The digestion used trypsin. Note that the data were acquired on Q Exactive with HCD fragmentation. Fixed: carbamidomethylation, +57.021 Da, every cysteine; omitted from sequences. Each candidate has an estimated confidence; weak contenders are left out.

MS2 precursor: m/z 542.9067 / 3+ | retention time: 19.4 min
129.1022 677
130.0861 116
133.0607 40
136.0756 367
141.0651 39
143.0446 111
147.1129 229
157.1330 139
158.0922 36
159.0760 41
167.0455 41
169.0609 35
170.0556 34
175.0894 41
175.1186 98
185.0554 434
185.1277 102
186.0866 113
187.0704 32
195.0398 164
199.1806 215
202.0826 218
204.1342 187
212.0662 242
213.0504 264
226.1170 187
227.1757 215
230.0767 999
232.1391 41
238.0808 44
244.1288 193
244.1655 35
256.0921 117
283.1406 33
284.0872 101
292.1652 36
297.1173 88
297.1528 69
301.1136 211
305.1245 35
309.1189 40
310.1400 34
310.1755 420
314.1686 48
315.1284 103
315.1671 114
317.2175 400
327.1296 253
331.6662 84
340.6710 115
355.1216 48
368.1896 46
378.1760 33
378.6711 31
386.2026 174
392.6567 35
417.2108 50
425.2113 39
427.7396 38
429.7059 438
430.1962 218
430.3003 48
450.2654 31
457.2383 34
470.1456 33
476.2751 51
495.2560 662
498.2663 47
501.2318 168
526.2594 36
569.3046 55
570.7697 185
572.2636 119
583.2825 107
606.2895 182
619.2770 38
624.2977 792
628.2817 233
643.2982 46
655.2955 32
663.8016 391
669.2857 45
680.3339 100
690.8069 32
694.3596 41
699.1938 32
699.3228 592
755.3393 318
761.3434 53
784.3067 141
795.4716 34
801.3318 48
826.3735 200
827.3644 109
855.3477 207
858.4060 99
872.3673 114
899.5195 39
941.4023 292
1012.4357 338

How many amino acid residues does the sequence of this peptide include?
It contains 15 residues.

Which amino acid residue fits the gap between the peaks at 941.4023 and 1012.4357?
It works out to 71.0334, which fits alanine (A) (residue mass 71.0371).

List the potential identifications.
#1 DNAADKADAMEGQYK, probability 0.99

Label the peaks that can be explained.
147.1129 [y1] | 310.1755 [y2] | 495.2560 [y4] | 624.2977 [y5] | 755.3393 [y6] | 378.1760 [y6++] | 826.3735 [y7] | 941.4023 [y8] | 1012.4357 [y9] | 570.7697 [y10++] | 628.2817 [y11++] | 663.8016 [y12++] | 699.3228 [y13++] | 230.0767 [b2] | 301.1136 [b3] | 801.3318 [b8] | 872.3673 [b9] | 129.1022 [y1-H2O] | 130.0861 [y1-NH3] | 292.1652 [y2-H2O] | 606.2895 [y5-H2O] | 619.2770 [y11-H2O++] | 655.2955 [y12-NH3++] | 690.8069 [y13-NH3++] | 212.0662 [b2-H2O] | 213.0504 [b2-NH3] | 284.0872 [b3-NH3] | 355.1216 [b4-NH3] | 470.1456 [b5-NH3] | 669.2857 [b7-NH3] | 784.3067 [b8-NH3] | 392.6567 [b8-NH3++] | 855.3477 [b9-NH3] | 202.0826 [a2] | 158.0922 [NA-CO internal] | 159.0760 [AD-CO internal] | 186.0866 [NA internal] | 187.0704 [AD internal] | 244.1288 [DK internal] | 297.1173 [EGQ-H2O internal] | 315.1284 [EGQ internal] | 315.1671 [ADK internal] | 386.2026 [AADK internal] | 136.0756 [imm(Y)]

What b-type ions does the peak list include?
b2, b3, b8 and b9.

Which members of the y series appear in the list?
y1, y2, y4, y5, y6, y7, y8, y9, y10, y11, y12 and y13.